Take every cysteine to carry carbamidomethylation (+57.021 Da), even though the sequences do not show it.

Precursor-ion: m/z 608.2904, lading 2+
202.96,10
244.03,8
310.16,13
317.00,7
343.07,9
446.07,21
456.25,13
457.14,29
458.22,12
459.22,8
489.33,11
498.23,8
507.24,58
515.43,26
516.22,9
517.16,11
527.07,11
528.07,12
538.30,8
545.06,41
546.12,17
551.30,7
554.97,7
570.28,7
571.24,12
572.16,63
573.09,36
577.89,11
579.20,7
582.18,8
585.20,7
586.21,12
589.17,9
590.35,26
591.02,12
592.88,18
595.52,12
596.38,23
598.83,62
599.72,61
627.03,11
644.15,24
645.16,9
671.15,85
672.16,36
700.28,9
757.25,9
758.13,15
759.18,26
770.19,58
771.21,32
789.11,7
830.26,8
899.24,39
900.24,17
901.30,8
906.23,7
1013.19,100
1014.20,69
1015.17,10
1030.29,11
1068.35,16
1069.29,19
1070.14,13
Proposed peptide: AMNEVVDFYK
Confidence in the match: 0.99
Mods: none | Molecular formula: C55H82N12O17S | Calculated monoisotopic mass: 1214.5642 Da | Mass error: +1.7 ppm | Explained intensity: 66% | Bond coverage: 8 of 9 | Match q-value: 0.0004 | Measured neutral mass: 1214.566 Da | Order not shown by the fragments: A1-M2
Peak annotations: 1013.19 y8; 671.15 y5; 1014.20 y8 isotope; 572.16 y4; 598.83 parent-H2O++; 507.24 y8++; 770.19 y6; 545.06 b5; 899.24 y7; 672.16 y5 isotope; 771.21 y6 isotope; 457.14 y3; 759.18 b7; 644.15 b6; 446.07 b4; 1069.29 b9; 546.12 b5 isotope; 900.24 y7 isotope; 1070.14 b9 isotope; 310.16 y2; 528.07 b5-NH3; 458.22 y3 isotope; 627.03 b6-NH3; 527.07 b5-H2O; 202.96 b2; 645.16 b6 isotope; 554.97 y4-NH3; 317.00 b3; 906.23 b8

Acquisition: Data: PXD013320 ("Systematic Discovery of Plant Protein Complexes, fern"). The sample derives from Ceratopteris richardii. Conditions of this sample: run type: fraction series; material: frond extract; extract: native extract, size exclusion chromatography. The peptides come from proteins digested with trypsin. Mass spectrometer used: Orbitrap Fusion. Fragment masses are of low resolution, good to about 0.5 m/z.